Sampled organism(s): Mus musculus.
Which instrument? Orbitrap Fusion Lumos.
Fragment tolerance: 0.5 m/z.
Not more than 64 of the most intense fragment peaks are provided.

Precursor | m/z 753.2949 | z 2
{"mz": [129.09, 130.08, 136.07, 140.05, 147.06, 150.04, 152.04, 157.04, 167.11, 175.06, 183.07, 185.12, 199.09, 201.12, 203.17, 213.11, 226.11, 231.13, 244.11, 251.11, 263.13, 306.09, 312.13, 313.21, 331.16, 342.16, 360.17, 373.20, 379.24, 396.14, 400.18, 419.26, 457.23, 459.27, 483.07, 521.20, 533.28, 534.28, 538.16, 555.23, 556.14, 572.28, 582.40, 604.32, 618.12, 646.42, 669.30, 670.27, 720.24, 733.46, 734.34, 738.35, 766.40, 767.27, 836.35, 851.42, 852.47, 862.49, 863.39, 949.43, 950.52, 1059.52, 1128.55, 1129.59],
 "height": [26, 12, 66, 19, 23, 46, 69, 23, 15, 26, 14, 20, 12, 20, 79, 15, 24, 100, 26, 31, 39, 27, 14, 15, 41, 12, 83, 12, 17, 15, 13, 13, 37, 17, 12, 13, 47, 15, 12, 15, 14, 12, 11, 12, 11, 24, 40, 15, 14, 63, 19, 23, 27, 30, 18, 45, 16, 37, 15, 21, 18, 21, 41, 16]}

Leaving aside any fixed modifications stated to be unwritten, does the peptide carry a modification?
Yes. On the peptide: phosphorylation on S6 and phosphorylation on S10.

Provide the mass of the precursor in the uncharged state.
1504.575 Da [(m/z − 1.00728) × 2].

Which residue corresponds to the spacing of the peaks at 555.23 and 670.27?
Subtraction gives 115.04, which matches the residue mass of aspartate (D) (115.03).

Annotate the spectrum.
y1 +K 147.06; y3 +PS 331.16; y5 +GS(+79.97) 555.23; y6 +D 670.27; y7 +P 767.27; b2 +TE 231.13; b3 +E 360.17; b4 +V 459.27; b7 +LS(+79.97)P 836.35; y1-H2O 129.09; y3-H2O 313.21; y4-H3PO4 400.18; y5-H3PO4 457.23; y5-NH3 538.16; y7-H3PO4 669.30; y9-H3PO4 949.43; b2-H2O 213.11; b3-H2O 342.16; b7-H3PO4 738.35; a2 203.17; b5 or y6-H3PO4 572.28

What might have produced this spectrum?
TEEVLS(+79.97)PDGS(+79.97)PSK (fairly high)

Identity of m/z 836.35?
Peak at m/z 836.35, assigned b7: the first 7 residues (TEEVLSP), charge 1+.

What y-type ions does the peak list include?
y1, y3, y5, y6 and y7.

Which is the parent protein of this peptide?
Gamma-adducin (Add3, Q9QYB5), residues 668 to 680.

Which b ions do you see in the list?
b2, b3, b4 and b7.